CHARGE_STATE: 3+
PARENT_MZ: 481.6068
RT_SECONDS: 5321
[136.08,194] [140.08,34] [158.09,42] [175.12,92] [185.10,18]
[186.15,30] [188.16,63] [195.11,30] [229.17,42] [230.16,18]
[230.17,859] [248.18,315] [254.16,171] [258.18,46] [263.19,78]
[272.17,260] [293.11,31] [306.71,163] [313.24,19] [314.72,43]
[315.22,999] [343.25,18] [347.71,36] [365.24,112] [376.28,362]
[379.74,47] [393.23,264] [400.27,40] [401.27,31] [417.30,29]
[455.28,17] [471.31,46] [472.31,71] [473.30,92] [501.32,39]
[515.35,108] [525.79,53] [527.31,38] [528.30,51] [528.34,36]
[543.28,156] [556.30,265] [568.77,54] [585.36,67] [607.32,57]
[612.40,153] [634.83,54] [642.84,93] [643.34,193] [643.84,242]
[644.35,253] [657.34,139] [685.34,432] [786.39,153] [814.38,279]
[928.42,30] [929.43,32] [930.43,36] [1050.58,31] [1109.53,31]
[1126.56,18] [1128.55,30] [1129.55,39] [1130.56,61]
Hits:
#1 [+229.1629]-YYEEPRK[+229.1629], near certain, 98%
Monoisotopic mass: 1441.7971 Da
Error: +1.0 ppm
Intensity explained: 62%
Bond coverage: 5 of 6
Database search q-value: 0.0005
Observed mass: 1441.799 Da
Order taken from the database: P5-R6
Peak annotations: y3^2 (315.22), cleaved tag (230.17), b3 (685.34), y1 (376.28), b4 (814.38), b2 (556.30), b1 (393.23), imm. Y (136.08), internal PR (254.16), y3-NH3^2 (306.71), y3-NH3 (612.40), a4 (786.39), a3 (657.34), a1 (365.24), y2-NH3 (515.35), y6^2 (525.79), a2 (528.30), y4^2 (379.74), y2-NH3^2 (258.18), y6 (1050.58), internal YE (293.11)

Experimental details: The specimen is from Homo sapiens. Sample conditions: material: lung tissue; clinical group: never-smoker lung adenocarcinoma without EGFR or ALK alteration; extract: tryptic peptides, high-pH reversed-phase fraction, global proteome; fraction: 10. Digest: trypsin. The mass spectrometer used was Q Exactive, with HCD as the fragmentation method.